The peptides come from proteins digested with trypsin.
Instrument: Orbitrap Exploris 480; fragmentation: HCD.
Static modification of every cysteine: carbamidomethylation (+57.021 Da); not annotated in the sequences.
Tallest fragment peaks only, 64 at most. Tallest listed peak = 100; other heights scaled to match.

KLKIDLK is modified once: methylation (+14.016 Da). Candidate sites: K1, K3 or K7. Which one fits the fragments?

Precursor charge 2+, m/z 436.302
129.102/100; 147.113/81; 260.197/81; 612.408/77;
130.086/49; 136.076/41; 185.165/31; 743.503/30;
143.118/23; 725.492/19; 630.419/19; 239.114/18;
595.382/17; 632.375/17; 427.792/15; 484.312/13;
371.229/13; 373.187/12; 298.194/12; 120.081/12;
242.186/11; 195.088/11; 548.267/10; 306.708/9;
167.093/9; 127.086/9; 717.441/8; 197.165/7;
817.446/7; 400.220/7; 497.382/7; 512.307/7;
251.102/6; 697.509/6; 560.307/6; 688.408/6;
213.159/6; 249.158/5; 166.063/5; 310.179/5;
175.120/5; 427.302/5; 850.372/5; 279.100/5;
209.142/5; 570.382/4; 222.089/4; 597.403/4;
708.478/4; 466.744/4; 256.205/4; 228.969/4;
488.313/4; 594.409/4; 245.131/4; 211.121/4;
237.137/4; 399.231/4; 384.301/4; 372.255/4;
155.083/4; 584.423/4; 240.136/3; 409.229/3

The modification is assigned to K3: KLK[Methyl]IDLK. ion(s): b2 at 242.186, y5 at 630.419 and y6 at 743.503 | fits: K3 | does not fit: K1. The signal assigned to y1 at 147.113, y2 at 260.197 and b4 at 497.382 is compatible with K3 and not with K7.

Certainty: 90%
Assignments: y1 at 147.113, y2 at 260.197, y4 at 488.313, y5 at 630.419, y6 at 743.503, y6++ at 372.255, b2 at 242.186, b3 at 384.301, b4 at 497.382, b5 at 612.408, b5++ at 306.708, b6 at 725.492, y1-H2O at 129.102, y1-NH3 at 130.086, b5-NH3 at 595.382, b5-NH3++ at 298.194, precursor-H2O++ at 427.302, precursor-NH3++ at 427.792, internal K[Methyl]ID at 371.229, internal LK[Methyl]ID at 484.312